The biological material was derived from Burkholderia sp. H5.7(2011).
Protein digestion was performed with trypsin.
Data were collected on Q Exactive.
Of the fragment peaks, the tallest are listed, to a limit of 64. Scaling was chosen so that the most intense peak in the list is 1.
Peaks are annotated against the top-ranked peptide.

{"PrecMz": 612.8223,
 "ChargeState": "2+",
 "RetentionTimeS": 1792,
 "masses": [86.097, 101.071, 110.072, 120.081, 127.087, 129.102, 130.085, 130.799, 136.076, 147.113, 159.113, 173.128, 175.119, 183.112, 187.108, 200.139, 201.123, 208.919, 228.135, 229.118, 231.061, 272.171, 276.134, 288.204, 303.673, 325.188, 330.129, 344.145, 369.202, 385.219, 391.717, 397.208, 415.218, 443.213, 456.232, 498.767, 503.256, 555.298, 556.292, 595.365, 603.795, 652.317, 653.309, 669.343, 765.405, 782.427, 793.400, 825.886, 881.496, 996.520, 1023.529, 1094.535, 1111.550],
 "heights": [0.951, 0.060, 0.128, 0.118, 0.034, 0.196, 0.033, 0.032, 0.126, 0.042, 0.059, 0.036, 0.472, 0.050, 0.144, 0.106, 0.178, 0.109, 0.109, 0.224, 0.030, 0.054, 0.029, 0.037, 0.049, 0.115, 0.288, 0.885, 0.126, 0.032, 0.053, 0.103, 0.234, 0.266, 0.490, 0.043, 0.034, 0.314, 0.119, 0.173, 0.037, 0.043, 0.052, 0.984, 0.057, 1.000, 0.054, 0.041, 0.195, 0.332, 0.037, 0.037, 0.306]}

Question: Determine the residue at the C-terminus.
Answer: R (arginine).

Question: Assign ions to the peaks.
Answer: 175.119: y1; 369.202: y3; 456.232: y4; 555.298: y5; 669.343: y6; 782.427: y7; 391.717: y7(2+); 881.496: y8; 996.520: y9; 498.767: y9(2+); 1111.550: y10; 229.118: b2; 344.145: b3; 443.213: b4; 556.292: b5; 652.317: y6-NH3; 765.405: y7-NH3; 653.309: b6-NH3; 201.123: a2; 415.218: a4; 159.113: internal VS-CO; 187.108: internal VS; 200.139: internal LN-CO; 228.135: internal LN; 231.061: internal DD; 330.129: internal DDV; 86.097: immonium L/I; 110.072: immonium H

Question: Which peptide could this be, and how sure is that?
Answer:
1) IDDVLNVSGHR - 99%